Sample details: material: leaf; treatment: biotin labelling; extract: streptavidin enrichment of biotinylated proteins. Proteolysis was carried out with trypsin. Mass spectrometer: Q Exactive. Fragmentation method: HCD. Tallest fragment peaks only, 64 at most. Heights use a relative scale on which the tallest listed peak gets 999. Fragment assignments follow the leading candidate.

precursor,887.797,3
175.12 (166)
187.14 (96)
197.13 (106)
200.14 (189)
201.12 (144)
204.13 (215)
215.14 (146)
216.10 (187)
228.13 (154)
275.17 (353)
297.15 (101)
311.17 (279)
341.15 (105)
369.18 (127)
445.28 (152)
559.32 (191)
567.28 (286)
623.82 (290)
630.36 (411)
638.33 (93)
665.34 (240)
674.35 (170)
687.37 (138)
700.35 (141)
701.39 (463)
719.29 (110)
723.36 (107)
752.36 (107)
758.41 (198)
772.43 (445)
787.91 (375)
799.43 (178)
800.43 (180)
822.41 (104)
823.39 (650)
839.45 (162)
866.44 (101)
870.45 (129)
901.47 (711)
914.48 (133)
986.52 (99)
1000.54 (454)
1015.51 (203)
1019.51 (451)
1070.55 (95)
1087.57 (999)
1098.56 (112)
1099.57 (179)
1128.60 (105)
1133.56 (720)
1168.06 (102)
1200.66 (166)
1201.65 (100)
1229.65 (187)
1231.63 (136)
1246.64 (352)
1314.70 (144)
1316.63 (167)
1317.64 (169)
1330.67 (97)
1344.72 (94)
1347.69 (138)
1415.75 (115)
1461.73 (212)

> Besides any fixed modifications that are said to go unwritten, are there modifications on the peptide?
None.

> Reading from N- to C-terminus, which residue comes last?
Lysine, written K.

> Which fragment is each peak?
y2 +GK at 204.13 | y3 +A at 275.17 | y5 +GI at 445.28 | y6 +N at 559.32 | y7 +A at 630.36 | y8 +A at 701.39 | y9 +A at 772.43 | y10 +E at 901.47 | y11 +V at 1000.54 | y12 +S at 1087.57 | y13 +I at 1200.66 | y14 +N at 1314.70 | y15 +T at 1415.75 | b7 at 752.36 | b8 +A at 823.39 | b10 +PV at 1019.51 | b11 +N at 1133.56 | b11++ at 567.28 | b12 +I at 1246.64 | b12++ at 623.82 | b13 +T at 1347.69 | b13++ at 674.35 | b14 +N at 1461.73 | b15++ +I at 787.91 | b25++ at 1229.65 | y12-NH3 at 1070.55 | b4-H2O at 369.18 | b13-NH3 at 1330.67 | b13-H2O++ at 665.34 | b16-H2O++ at 822.41 | internal-IT-CO at 187.14 | internal-PV at 197.13 | internal-NI-CO at 200.14 | internal-LS at 201.12 | internal-IT at 215.14 | internal-TN at 216.10 | internal-NI at 228.13 | internal-PVN at 311.17

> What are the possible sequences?
1) DALSIHDAPVNITNISVEAAANGIAGK (prob. 99%)

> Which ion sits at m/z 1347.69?
What appears at m/z 1347.69 is b13, namely the first 13 residues (DALSIHDAPVNIT), charge 1+.